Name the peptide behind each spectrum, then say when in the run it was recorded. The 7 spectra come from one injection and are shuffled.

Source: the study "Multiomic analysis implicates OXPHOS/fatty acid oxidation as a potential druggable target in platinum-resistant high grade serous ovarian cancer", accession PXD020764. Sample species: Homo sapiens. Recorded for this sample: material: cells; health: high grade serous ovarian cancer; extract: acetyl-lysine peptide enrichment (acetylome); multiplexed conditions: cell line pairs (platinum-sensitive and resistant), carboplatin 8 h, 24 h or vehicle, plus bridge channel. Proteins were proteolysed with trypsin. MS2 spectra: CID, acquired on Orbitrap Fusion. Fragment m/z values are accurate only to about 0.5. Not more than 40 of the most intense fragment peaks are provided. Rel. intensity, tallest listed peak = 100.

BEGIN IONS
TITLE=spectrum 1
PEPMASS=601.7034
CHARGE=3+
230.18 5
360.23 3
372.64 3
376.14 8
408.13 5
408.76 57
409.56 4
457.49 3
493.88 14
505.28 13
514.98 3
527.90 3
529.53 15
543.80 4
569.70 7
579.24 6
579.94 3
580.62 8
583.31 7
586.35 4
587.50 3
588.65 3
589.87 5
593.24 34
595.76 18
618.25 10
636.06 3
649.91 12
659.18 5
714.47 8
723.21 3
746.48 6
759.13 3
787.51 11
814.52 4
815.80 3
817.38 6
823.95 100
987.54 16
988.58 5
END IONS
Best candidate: [TMT6plex]-GK[TMT6plex]GDK[Acetyl]AQIEK[TMT6plex] (high, 99%)
Assigned peaks:
* 408.76 = b4++
* 593.24 = b7++
* 595.76 = precursor-H2O+++
* 987.54 = y6
* 529.53 = b6++
* 493.88 = b5++
* 505.28 = y2
* 649.91 = b8++
* 618.25 = y3
* 376.14 = y1
* 714.47 = b9++
* 817.38 = y5
* 746.48 = y4
* 988.58 = y6 M+1
Retention time: 27.0 min

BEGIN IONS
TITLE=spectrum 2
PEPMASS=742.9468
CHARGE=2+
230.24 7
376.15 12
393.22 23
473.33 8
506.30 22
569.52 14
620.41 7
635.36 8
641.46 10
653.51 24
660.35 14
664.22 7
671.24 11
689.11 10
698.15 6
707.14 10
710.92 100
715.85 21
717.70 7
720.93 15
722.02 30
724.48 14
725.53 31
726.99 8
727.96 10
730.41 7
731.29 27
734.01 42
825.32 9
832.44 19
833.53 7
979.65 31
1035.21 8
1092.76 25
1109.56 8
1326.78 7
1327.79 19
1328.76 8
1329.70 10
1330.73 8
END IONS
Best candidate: [TMT6plex]-YIFTANK[Acetyl]K[TMT6plex] (high, 99%)
Assigned peaks:
* 734.01 = precursor-H2O++
* 979.65 = y6
* 731.29 = y4
* 1092.76 = y7
* 653.51 = b3
* 393.22 = b1
* 506.30 = b2
* 832.44 = y5
* 660.35 = y3
* 376.15 = y1
* 825.32 = b5
* 1109.56 = b7
* 635.36 = b3-H2O
* 833.53 = y5 M+1
Retention time: 61.5 min

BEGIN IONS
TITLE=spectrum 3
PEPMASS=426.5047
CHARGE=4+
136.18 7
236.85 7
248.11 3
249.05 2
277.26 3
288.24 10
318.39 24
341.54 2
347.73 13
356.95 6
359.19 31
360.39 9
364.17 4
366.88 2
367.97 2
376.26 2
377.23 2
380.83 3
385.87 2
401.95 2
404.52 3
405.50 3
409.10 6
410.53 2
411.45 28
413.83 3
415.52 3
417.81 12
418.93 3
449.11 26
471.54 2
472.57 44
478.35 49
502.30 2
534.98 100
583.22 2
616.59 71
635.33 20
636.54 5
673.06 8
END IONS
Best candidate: [TMT6plex]-RGHIDFIYLALR (high, 99%)
Assigned peaks:
* 534.98 = b7++
* 616.59 = b8++
* 478.35 = b6++
* 472.57 = y4 or b10+++
* 359.19 = y3
* 411.45 = b8+++
* 449.11 = b9+++
* 318.39 = y5++
* 635.33 = y5
* 288.24 = y2
* 360.39 = y3 M+1
* 673.06 = b9++
* 136.18 = Y immonium
* 236.85 = y4++
Retention time: 87.6 min

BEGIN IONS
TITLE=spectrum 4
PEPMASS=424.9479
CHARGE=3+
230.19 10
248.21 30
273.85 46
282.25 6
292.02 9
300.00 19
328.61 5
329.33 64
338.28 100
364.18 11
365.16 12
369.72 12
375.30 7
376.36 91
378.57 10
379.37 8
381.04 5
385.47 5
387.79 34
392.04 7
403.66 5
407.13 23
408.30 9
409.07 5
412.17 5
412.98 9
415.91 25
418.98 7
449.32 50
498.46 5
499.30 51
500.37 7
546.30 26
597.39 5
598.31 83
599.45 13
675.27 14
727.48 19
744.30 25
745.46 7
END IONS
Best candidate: [TMT6plex]-LGVVEK[Acetyl]K[TMT6plex] (fairly high, 95%)
Assigned peaks:
* 338.28 = y3++
* 376.36 = y1
* 598.31 = b4
* 499.30 = b3
* 449.32 = b6++
* 273.85 = y2++
* 387.79 = y4++
* 546.30 = y2
* 300.00 = b4++
* 727.48 = b5
* 675.27 = y3
* 599.45 = b4 M+1
* 364.18 = b5++
* 292.02 = y5+++
* 418.98 = precursor-H2O+++
* 500.37 = b3 M+1
Retention time: 49.2 min

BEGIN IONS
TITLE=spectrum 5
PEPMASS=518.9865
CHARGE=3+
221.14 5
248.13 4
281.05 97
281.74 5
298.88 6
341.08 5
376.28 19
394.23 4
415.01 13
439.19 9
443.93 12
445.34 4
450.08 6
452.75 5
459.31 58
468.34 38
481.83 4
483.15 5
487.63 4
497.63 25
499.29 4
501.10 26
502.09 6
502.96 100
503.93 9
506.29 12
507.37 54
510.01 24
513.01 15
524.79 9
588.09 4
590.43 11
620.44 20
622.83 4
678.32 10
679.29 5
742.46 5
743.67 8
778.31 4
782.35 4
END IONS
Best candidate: [TMT6plex]-HTPLSK[Acetyl]LMK[TMT6plex] (high, 99%)
Assigned peaks:
* 459.31 = b6-H2O++
* 507.37 = y2
* 468.34 = b2 or b6++
* 620.44 = y3
* 376.28 = y1
* 513.01 = precursor-H2O+++
* 590.43 = b8++
* 678.32 = b4
* 524.79 = b7++
* 439.19 = y5++
* 679.29 = b4 M+1
Retention time: 61.7 min

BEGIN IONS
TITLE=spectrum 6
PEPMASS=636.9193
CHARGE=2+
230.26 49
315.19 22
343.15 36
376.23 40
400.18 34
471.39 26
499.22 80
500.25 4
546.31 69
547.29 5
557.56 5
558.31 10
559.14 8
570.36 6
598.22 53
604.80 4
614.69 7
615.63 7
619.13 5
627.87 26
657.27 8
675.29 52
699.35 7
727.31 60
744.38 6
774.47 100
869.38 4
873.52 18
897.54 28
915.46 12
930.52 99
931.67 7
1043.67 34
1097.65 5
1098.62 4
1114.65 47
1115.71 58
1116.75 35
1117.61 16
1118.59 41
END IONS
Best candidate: [TMT6plex]-LGVVEK[Acetyl]K[TMT6plex] (high, 99%)
Assigned peaks:
* 774.47 = y4
* 930.52 = y6
* 499.22 = b3
* 546.31 = y2
* 727.31 = b5
* 598.22 = b4
* 675.29 = y3
* 376.23 = y1
* 343.15 = b1
* 400.18 = b2
* 897.54 = b6
* 471.39 = a3
* 627.87 = precursor-H2O++
* 315.19 = a1
* 873.52 = y5
* 657.27 = y3-H2O
* 931.67 = y6 M+1
* 699.35 = a5
* 570.36 = a4
* 547.29 = y2 M+1
* 500.25 = b3 M+1
Retention time: 49.2 min

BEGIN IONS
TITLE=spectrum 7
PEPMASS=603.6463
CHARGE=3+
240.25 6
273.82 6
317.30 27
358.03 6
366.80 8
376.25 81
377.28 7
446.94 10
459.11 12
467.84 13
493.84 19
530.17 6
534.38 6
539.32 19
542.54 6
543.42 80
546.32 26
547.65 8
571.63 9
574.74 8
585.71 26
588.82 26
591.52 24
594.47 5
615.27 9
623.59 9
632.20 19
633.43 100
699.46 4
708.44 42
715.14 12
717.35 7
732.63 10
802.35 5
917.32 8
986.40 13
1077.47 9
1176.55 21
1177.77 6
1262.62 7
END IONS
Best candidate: [TMT6plex]-NNQESDC[Carbamidomethyl]VSK[Acetyl]K[TMT6plex] (high, 99%)
Assigned peaks:
* 633.43 = y3
* 376.25 = y1
* 708.44 = b10-H2O++
* 317.30 = y3++
* 546.32 = y2
* 588.82 = b8++
* 1176.55 = b8
* 632.20 = b9++
* 459.11 = b6++
* 732.63 = y4
* 446.94 = y5++
* 1077.47 = b7
* 366.80 = y4++
* 917.32 = b6
* 547.65 = y7++
* 377.28 = y1 M+1
* 717.35 = b10++
* 273.82 = y2++
* 530.17 = b7-H2O++
* 802.35 = b5
Retention time: 13.8 min